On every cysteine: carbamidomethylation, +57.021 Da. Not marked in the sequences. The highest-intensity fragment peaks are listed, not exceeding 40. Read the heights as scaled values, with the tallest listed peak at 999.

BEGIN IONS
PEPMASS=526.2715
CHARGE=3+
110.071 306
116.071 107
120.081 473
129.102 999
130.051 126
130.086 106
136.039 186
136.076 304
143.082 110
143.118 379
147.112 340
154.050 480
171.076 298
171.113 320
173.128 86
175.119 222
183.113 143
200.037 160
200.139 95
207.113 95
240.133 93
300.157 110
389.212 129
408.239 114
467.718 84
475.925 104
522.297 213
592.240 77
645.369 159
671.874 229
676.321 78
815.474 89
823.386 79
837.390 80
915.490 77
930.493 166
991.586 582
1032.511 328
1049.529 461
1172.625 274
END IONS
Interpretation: SM(+15.99)GLELDAVKQNQK
Reliability: 0.99
PTMs: oxidation on M2; Molecular formula: C65H113N19O24S; Calculated mass: 1575.7927 Da; Mass error: +0.0 ppm; Intensity explained: 36%; Bond coverage: 8 of 13; Order not fixed by the main ion series: S1-M2, G3-L4, A8-V9, K10-Q11, N12-Q13
Annotated peaks: y1 147.11; y3 389.21; y5 645.37; y7 815.47; y7^2 408.24; y8 930.49; y9^2 522.30; y10 1172.63; y12^2 671.87; y1-H2O 129.10; y1-NH3 130.09; b2-CH4SO 171.08; internal GLE 300.16

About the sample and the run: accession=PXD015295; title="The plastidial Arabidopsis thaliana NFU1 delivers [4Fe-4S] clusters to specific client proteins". Species: Arabidopsis thaliana. The sample: material: seedlings; time: 14 days; extract: anti-GFP co-immunoprecipitate. Enzymatic digestion was performed using trypsin. Spectra were acquired on Q Exactive. The software merged each recognised isotope cluster into one peak at charge 1.